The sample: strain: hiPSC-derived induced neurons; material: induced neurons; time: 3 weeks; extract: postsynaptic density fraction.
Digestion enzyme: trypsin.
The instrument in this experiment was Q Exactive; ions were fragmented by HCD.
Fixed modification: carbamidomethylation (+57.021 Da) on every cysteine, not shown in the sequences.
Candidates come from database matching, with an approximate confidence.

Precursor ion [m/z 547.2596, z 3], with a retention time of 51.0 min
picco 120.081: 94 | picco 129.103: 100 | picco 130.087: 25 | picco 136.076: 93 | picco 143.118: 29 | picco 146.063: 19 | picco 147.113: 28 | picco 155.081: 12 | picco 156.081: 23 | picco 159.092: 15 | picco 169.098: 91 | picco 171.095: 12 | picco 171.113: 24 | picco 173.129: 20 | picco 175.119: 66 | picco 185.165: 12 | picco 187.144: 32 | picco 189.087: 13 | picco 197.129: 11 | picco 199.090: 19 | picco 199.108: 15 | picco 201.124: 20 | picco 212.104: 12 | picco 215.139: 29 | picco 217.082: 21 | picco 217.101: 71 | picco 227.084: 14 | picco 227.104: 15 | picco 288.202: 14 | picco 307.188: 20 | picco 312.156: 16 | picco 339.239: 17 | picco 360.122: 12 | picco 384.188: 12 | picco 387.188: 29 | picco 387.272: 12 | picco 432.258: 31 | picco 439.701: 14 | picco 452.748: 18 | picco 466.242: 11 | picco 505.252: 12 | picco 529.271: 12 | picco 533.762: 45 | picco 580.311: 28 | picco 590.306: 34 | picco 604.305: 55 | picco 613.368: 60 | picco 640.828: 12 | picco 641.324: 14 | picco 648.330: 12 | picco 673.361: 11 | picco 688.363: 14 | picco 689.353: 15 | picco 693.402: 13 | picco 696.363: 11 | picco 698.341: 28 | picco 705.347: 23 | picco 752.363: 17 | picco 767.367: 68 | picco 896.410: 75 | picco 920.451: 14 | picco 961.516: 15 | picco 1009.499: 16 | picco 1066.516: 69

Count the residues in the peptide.
14 amino acid residues.

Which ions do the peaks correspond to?
136.076 = immonium Y, 896.410 = y7, 217.101 = a2, 1066.516 = y9, 767.367 = y6, 175.119 = y1, 604.305 = y5, 533.762 = y9 2+, 590.306 = y10 2+, 187.144 = TL-CO internal, 432.258 = y3, 387.188 = DTLG internal, 143.118 = LG-CO internal, 215.139 = TL internal, 698.341 = y12 2+, 171.113 = LG internal, 217.082 = DT internal, 1009.499 = y8, 641.324 = y11 2+ isotope, 439.701 = y7-H2O 2+, 227.084 = b2-H2O, 189.087 = DT-CO internal, 529.271 = y4-H2O, 384.188 = y6 2+, 640.828 = y11 2+, 360.122 = b3, 505.252 = y8 2+, 197.129 = TL-H2O internal

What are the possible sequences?
[Delta:H(2)C(2)]-AM[Oxidation]DTLGIEYGDKER
Confidence: probable, 90%

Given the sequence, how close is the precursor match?
That is an error of +0.6 ppm, since the calculated m/z is 547.2593.

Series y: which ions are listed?
y1, y3, y5, y6, y7, y8, y9, y10, y11 and y12.